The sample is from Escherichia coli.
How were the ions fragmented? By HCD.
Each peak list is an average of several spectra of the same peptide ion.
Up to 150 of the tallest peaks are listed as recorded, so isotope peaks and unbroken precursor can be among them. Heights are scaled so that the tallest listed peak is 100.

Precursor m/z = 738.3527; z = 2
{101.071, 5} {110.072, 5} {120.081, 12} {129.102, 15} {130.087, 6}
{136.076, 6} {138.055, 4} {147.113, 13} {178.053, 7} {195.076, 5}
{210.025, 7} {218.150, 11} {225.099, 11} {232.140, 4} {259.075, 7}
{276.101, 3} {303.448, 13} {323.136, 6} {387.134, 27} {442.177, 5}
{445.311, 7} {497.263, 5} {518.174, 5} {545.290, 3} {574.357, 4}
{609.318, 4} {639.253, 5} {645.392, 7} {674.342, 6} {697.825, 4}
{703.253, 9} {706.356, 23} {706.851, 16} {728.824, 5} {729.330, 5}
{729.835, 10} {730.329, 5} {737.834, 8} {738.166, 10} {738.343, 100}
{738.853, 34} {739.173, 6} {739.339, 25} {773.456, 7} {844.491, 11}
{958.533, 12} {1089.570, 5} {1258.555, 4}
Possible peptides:
- Q(-17.03)M(+15.99)QMNAQAEKVAK: 99%
Modifications: cyclisation to pyroglutamate on Q1 and oxidation on M2; Theoretical neutral mass: 1474.6908 Da; Intensity explained: 72%; Backbone bonds with an ion: 10 of 12; Organism: Escherichia coli
Assignments: 101.071 -> Imm-Q, 129.102 -> y1-H2O, 130.087 -> y1-NH3, 147.113 -> y1, 195.076 -> b2-CH4SO, 218.150 -> y2, 259.075 -> b2, 276.101 -> M(+15.99)Q internal, 323.136 -> b3-CH4SO, 387.134 -> b3, 445.311 -> y4, 518.174 -> b4, 545.290 -> y10^2, 574.357 -> y5, 609.318 -> y11^2, 639.253 -> b6-CH4SO, 645.392 -> y6, 703.253 -> b6, 706.356 -> precursor-CH4SO^2, 706.851 -> precursor-CH4SO^2 iso1, 729.835 -> precursor-NH3^2, 730.329 -> precursor-NH3^2 iso1, 738.343 -> precursor^2, 738.853 -> precursor^2 iso1, 773.456 -> y7, 844.491 -> y8, 958.533 -> y9, 1089.570 -> y10, 1258.555 -> b11